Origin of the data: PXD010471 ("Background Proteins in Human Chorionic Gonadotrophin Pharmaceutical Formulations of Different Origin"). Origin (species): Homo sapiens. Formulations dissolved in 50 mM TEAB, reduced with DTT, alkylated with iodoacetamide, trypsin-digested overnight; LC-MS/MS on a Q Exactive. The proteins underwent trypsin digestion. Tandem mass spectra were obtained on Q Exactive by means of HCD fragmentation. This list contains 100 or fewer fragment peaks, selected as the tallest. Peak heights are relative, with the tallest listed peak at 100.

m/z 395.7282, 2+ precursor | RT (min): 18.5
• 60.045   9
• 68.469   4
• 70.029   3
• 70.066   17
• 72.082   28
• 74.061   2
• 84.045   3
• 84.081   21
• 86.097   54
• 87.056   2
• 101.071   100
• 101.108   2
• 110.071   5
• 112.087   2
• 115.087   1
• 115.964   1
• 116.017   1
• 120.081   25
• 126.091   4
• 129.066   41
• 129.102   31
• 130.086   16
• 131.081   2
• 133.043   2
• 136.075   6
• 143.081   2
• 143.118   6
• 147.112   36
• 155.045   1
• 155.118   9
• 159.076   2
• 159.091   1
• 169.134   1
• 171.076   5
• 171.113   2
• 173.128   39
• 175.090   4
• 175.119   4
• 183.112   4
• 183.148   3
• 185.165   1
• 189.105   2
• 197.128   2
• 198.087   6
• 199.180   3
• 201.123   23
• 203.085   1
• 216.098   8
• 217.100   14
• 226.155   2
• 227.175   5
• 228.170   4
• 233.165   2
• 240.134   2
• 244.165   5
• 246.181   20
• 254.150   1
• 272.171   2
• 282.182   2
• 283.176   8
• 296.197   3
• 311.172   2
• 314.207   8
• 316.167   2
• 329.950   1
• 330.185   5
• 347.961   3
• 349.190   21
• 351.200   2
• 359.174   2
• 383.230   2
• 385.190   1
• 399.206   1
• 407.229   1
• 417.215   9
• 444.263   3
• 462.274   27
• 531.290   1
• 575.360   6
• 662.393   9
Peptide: GASLLCVK
Est. probability: 99%
Modified residues: none
Monoisotopic mass: 789.4419 Da
Precursor error: -0.0 ppm
Share of listed intensity explained: 79%
Backbone bonds with an ion: 6 of 7
Order taken from the database: G1-A2
Assigned peaks:
| m/z | ion |
|---|---|
| 147.112 | y1 |
| 246.181 | y2 |
| 349.190 | y3 |
| 462.274 | y4 |
| 575.360 | y5 |
| 662.393 | y6 |
| 129.066 | b2 |
| 216.098 | b3 |
| 129.102 | y1-H2O |
| 130.086 | y1-NH3 |
| 228.170 | y2-H2O |
| 444.263 | y4-H2O |
| 198.087 | b3-H2O |
| 311.172 | b4-H2O |
| 101.071 | a2 |
| 131.081 | int. AS-CO |
| 159.076 | int. AS |
| 173.128 | int. SL-CO |
| 175.090 | int. CV-CO |
| 183.112 | int. SL-H2O |
| 189.105 | int. LC-CO |
| 199.180 | int. LL-CO |
| 201.123 | int. SL |
| 203.085 | int. CV |
| 217.100 | int. LC |
| 227.175 | int. LL |
| 296.197 | int. SLL-H2O |
| 314.207 | int. SLL |
| 316.167 | int. LCV |
| 330.185 | int. LLC |
| 417.215 | int. SLLC |
| 60.045 | S immonium |
| 72.082 | V immonium |
| 84.081 | K-NH3 immonium |
| 86.097 | L/I immonium |
| 101.108 | K immonium |